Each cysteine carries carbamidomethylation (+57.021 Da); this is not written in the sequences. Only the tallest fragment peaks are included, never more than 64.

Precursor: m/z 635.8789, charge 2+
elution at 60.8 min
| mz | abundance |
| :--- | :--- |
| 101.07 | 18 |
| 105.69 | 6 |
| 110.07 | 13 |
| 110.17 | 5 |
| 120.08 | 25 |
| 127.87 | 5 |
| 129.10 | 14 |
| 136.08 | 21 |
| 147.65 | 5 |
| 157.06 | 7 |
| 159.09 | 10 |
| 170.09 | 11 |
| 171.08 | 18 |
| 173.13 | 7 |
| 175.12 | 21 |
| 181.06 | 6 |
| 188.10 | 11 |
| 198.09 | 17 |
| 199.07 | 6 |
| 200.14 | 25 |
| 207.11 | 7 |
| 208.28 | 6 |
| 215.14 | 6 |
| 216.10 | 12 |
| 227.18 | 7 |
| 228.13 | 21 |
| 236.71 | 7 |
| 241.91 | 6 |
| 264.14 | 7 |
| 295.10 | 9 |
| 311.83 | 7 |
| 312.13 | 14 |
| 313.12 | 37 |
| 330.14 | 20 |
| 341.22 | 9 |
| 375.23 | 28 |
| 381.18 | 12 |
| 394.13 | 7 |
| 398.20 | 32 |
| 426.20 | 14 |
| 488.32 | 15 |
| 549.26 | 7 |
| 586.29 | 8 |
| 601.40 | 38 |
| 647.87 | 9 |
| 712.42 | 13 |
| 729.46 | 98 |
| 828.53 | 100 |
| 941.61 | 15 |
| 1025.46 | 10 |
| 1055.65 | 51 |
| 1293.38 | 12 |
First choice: QSNIVQLILSR
Conf.: 50%
Lower-ranked matches: QSNLVQLILSR, 50%
The I/L forms fit the peaks equally well.
Observed mass: 1269.743 Da
Ion assignments (first sequence):
101.07: a1
175.12: y1
188.10: a2
198.09: b2-H2O
199.07: b2-NH3
200.14: int. NI-CO
216.10: b2
228.13: int. NI
312.13: b3-H2O
313.12: b3-NH3
330.14: b3
375.23: y3
426.20: b4-NH3
488.32: y4
601.40: y5
712.42: y6-NH3
729.46: y6
828.53: y7
941.61: y8
1055.65: y9

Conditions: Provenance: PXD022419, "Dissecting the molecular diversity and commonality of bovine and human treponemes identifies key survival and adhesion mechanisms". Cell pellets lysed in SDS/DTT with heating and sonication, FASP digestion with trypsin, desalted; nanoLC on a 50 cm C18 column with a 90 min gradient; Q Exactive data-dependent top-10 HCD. Sample conditions: organism: Treponema pedis; material: cell pellet. Proteolytic enzyme: trypsin. Tandem mass spectra were obtained on Q Exactive.